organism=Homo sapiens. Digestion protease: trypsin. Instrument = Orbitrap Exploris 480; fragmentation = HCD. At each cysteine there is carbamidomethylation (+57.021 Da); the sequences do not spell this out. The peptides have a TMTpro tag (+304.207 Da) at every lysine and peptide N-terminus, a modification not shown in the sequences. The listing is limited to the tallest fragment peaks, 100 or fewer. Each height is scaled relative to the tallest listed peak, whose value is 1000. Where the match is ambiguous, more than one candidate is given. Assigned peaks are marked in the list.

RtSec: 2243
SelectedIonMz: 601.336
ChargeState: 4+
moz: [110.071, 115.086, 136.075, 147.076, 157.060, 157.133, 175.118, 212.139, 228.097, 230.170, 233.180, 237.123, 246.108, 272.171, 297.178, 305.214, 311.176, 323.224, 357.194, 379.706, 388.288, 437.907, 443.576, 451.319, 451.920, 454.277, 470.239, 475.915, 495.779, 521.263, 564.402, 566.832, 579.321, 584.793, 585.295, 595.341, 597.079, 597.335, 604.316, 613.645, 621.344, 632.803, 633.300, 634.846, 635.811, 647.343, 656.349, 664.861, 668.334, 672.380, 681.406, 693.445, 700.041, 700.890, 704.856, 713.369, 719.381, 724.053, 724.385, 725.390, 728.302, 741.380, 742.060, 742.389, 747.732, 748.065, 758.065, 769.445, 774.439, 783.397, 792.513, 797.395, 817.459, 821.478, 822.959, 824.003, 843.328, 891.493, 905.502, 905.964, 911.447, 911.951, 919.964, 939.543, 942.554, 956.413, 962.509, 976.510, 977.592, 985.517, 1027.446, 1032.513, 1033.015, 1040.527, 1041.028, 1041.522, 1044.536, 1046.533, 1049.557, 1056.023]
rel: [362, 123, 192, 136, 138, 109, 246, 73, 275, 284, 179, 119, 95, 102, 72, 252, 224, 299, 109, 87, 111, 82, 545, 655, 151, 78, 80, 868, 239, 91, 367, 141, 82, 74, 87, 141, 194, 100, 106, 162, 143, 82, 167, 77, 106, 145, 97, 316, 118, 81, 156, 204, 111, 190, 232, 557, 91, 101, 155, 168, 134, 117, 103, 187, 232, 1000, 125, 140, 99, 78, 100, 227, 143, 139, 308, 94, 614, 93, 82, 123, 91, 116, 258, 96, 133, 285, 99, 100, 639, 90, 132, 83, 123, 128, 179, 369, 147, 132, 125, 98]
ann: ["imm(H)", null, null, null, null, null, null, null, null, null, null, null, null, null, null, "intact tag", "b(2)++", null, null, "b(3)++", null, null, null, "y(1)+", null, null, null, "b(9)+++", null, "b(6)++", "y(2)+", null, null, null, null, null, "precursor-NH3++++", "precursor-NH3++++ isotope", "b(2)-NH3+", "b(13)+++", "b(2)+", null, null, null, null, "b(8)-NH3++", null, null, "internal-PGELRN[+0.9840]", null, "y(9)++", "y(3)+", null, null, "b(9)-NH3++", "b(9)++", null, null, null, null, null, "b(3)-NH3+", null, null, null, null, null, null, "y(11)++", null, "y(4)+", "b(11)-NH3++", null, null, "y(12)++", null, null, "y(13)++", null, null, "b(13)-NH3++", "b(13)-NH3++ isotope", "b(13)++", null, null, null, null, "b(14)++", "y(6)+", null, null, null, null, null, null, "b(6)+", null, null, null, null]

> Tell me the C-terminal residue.
Lysine, K.

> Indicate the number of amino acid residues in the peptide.
15 amino acid residues.

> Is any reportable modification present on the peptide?
Yes, the peptide has deamidation on N9.

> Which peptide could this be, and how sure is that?
CRHPGELRN[+0.9840]GQVEIK
Confidence in the match: strong

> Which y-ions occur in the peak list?
y1, y2, y3, y4, y6, y9, y11, y12 and y13.

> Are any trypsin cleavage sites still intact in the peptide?
The chain stayed uncut after R2 and R8, which makes 2.

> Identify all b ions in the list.
b2, b3, b6, b9, b13 and b14.

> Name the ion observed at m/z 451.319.
m/z 451.319 = y(1)+; the last residue (K), charge 1+.